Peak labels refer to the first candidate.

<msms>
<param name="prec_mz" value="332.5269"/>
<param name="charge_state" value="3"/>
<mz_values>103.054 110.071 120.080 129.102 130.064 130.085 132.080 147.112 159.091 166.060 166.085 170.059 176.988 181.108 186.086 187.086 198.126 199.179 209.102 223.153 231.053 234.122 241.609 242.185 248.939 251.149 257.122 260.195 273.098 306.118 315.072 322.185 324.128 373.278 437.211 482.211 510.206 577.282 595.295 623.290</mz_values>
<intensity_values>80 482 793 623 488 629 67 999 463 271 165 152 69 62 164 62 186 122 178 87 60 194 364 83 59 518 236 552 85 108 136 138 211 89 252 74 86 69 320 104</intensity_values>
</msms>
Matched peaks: 147.112 [y1] | 260.195 [y2] | 373.278 [y3] | 251.149 [b2] | 322.185 [b3] | 437.211 [b4] | 623.290 [b5] | 129.102 [y1-H2O] | 130.085 [y1-NH3] | 242.185 [y2-H2O] | 223.153 [a2] | 595.295 [a5] | 181.108 [internal-HA-CO] | 209.102 [internal-HA] | 324.128 [internal-HAD] | 510.206 [internal-HADW] | 110.071 [immonium H] | 159.091 [immonium W]
Top candidate: IHADWIIK
ID confidence: 0.99
Molecular formula: C48H74N12O11
Bond coverage: 6 of 7
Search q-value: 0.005
Measured neutral mass: 994.559 Da

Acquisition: Cleaved with trypsin. Acquisition was done on Q Exactive. Note that fragments of known charge are reported as if singly charged.